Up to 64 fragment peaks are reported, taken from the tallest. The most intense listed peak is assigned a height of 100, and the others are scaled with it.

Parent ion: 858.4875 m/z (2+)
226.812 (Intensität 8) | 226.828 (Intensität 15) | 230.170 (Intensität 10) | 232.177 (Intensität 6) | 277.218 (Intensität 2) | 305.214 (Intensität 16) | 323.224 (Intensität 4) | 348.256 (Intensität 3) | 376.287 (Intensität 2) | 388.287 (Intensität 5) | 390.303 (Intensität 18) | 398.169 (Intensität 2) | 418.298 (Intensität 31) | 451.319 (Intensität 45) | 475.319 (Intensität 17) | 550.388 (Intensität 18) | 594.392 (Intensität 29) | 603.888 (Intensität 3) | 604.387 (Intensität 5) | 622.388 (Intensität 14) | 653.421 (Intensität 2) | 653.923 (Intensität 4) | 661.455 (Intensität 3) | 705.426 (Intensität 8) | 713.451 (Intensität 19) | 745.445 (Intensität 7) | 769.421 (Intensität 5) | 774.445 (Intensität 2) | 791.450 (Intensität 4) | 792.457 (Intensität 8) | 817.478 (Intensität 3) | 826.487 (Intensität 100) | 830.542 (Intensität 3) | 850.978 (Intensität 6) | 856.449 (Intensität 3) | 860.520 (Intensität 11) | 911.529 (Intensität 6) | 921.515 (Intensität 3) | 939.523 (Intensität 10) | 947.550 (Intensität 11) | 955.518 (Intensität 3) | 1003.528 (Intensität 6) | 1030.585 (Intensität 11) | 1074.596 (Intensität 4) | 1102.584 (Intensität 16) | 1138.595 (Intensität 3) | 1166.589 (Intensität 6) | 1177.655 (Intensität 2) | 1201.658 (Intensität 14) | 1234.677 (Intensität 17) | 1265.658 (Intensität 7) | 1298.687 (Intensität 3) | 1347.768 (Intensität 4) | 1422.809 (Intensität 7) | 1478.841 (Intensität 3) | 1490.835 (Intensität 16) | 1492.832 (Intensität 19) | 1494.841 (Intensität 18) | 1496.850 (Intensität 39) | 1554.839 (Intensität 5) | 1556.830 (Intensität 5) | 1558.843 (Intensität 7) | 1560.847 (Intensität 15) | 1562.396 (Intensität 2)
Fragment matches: 451.32 -> y1 +K[+304.2071], 550.39 -> y2 +V, 713.45 -> y3 +Y, 860.52 -> y4 +F, 947.55 -> y5 +S, 1298.69 -> y8 +GFM[+15.9949], 418.30 -> b1 +[+304.2071]-L, 475.32 -> b2 +G, 622.39 -> b3 +F, 769.42 -> b4 +M[+15.9949], 856.45 -> b5 +S, 1003.53 -> b6 +F, 1166.59 -> b7 +Y, 1265.66 -> b8 +V, 1030.59 -> y6-CH4SO, 1177.66 -> y7-CH4SO, 1234.68 -> y8-CH4SO, 705.43 -> b4-CH4SO, 792.46 -> b5-CH4SO, 939.52 -> b6-CH4SO, 1102.58 -> b7-CH4SO, 1201.66 -> b8-CH4SO, 390.30 -> a1, 594.39 -> a3, 1138.60 -> a7, 826.49 -> p-CH4SO++, 398.17 -> internal-SFY, 305.21 -> cleaved tag
Candidates:
1) [+304.2071]-LGFM[+15.9949]SFYVK[+304.2071] | 99%
Modified residues: a TMTpro tag on the N-terminus, oxidation on M4 and a TMTpro tag on K9
Monoisotopic mass: 1714.9613 Da
Intensity explained: 64%
Bonds covered: 8 of 8
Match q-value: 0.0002
Neutral mass: 1714.960 Da
Residues the ladder does not order: none

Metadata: The peptides result from digestion with trypsin. Instrument for these spectra: Orbitrap Fusion Lumos.